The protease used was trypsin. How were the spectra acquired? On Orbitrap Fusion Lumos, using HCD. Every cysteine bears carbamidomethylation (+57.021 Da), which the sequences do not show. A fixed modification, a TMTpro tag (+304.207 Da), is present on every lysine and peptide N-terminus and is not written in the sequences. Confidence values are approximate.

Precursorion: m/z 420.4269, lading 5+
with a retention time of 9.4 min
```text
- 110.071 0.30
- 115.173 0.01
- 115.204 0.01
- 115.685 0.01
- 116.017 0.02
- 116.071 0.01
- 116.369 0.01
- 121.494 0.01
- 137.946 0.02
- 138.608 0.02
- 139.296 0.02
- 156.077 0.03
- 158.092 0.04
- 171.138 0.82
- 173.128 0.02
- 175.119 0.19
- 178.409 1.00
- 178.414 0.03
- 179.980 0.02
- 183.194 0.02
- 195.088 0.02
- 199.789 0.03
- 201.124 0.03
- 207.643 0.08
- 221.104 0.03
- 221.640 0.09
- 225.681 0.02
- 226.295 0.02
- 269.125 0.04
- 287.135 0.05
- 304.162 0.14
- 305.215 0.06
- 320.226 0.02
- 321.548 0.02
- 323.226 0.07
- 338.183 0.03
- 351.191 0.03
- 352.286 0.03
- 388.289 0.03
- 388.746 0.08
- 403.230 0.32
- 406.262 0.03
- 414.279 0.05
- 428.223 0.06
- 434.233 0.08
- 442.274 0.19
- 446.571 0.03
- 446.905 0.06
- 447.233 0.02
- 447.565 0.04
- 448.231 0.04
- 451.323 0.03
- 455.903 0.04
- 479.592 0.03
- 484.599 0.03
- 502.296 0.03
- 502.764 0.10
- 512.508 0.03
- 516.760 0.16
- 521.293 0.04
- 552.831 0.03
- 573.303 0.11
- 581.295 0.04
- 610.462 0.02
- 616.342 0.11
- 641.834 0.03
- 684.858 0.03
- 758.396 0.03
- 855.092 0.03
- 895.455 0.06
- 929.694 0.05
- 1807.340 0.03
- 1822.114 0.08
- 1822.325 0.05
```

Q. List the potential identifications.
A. {"HVCGHHLHTVGGVVER": "confident, 99%"}

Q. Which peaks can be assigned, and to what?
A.
110.071 → imm(H)
158.092 → y1-NH3
175.119 → y1
221.640 → b1++
287.135 → y2-NH3
304.162 → y2
305.215 → tag ion
338.183 → int HTV
351.191 → b3++
403.230 → y3
414.279 → a1
428.223 → b8+++
442.274 → b1
448.231 → b5++
502.296 → y4
516.760 → b6++
573.303 → b7++
616.342 → y6
641.834 → b8++
758.396 → b4
895.455 → b5

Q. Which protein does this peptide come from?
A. RELT-like protein 1 (RELL1, Q8IUW5), residues 174 to 189.